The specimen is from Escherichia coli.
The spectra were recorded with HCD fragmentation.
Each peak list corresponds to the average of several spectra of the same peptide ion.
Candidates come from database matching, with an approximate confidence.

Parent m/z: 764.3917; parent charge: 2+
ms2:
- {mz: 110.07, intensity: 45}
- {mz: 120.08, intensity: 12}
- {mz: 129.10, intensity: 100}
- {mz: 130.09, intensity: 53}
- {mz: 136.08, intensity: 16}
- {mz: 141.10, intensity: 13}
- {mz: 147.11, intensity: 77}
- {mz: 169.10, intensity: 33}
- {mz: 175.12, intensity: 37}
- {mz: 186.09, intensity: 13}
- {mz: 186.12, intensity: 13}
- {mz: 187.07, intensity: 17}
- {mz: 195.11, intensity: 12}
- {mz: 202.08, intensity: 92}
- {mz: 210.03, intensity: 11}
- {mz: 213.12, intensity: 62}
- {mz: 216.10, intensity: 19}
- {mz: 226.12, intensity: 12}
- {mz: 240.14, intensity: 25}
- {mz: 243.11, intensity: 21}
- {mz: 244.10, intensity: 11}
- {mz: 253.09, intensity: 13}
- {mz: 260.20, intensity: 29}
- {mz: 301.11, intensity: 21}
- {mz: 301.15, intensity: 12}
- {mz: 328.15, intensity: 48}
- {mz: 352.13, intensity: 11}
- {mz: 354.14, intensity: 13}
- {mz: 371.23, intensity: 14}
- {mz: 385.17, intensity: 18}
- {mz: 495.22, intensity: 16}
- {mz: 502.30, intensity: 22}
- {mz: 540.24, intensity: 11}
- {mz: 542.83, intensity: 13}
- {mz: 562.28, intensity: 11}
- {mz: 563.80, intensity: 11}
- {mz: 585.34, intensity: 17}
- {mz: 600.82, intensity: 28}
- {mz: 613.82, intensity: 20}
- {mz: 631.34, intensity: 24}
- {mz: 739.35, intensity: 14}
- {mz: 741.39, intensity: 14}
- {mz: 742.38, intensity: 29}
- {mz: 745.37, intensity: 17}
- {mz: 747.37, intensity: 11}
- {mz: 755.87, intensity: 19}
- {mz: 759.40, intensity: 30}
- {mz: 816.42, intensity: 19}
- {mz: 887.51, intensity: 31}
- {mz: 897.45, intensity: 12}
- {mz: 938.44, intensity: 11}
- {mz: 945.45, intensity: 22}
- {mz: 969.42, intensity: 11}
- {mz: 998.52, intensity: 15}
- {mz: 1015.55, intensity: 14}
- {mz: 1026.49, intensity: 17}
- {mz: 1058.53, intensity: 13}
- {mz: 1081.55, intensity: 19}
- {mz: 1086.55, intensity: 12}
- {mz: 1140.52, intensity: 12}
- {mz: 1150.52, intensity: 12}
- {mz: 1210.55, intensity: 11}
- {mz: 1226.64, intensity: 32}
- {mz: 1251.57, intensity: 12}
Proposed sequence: (fo)-IADGQQKQENQIK 99%
Modified residues: formylation on the N-terminus | Matched intensity: 53% | From protein: Galactofuranose-binding protein YtfQ (ytfQ, P39325) | Location: 58-70 | Organism: Escherichia coli | Residues whose order the peaks leave open: I1-A2, Q6-K7, N10-Q11
Peak labels: y1-18 = 129.10 | y1-17 = 130.09 | y1 = 147.11 | int(GQ) = 186.09 | int(AD) = 187.07 | b2-18 = 195.11 | b2 = 213.12 | int(EN-28) = 216.10 | int(NQ) = 243.11 | int(EN) = 244.10 | y2 = 260.20 | int(DGQ) = 301.11 | b3 = 328.15 | y3-17 = 371.23 | b4 = 385.17 | b5-18 = 495.22 | y4 = 502.30 | y9-17^2+ = 563.80 | y10^2+ = 600.82 | y5 = 631.34 | y6-18 = 741.39 | y6-17 = 742.38 | prec-17^2+ = 755.87 | y6 = 759.40 | b8 = 897.45 | y8-17 = 998.52 | y8 = 1015.55 | b9 = 1026.49 | b11-17 = 1251.57